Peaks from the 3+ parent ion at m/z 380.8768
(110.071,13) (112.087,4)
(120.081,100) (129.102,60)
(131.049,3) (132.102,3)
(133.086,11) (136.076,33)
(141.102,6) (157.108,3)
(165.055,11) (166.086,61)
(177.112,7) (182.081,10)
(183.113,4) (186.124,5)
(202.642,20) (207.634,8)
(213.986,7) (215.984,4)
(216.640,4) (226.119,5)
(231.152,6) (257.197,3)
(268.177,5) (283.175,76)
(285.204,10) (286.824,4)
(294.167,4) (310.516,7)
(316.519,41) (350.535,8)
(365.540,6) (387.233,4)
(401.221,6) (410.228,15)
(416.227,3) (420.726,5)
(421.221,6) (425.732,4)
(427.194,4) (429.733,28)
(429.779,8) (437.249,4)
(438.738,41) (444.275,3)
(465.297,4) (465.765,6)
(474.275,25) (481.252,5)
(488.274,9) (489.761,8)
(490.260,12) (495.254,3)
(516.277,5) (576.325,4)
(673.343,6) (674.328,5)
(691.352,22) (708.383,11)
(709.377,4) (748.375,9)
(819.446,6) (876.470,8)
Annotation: [(166.086, "y1"), (285.204, "b2"), (216.640, "b3++"), (576.325, "b5"), (691.352, "b6"), (819.446, "b7"), (410.228, "b7++"), (876.470, "b8"), (438.738, "b8++"), (488.274, "b9++"), (268.177, "b2-NH3"), (207.634, "b3-H2O++"), (673.343, "b6-H2O"), (674.328, "b6-NH3"), (401.221, "b7-H2O++"), (429.733, "b8-H2O++"), (186.124, "KG internal"), (112.087, "imm(R-NH3)"), (120.081, "imm(F)")]
Rank 1: RKFGSDKGVF
Posterior probability: 99%
Modified residues: none; Elemental formula: C52H81N15O14; Calculated mass: 1139.6087 Da; Backbone bonds with an ion: 7 of 9; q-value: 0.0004; Measured neutral mass: 1139.609 Da

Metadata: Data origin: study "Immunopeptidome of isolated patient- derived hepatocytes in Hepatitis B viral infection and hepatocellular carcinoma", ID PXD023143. Sample source (organism): Homo sapiens. Sample details: extract: HLA-I bound peptides (immunoprecipitation). Was there a digestion step? No, the peptides were measured without protease treatment. Setup: Orbitrap Fusion Lumos, HCD.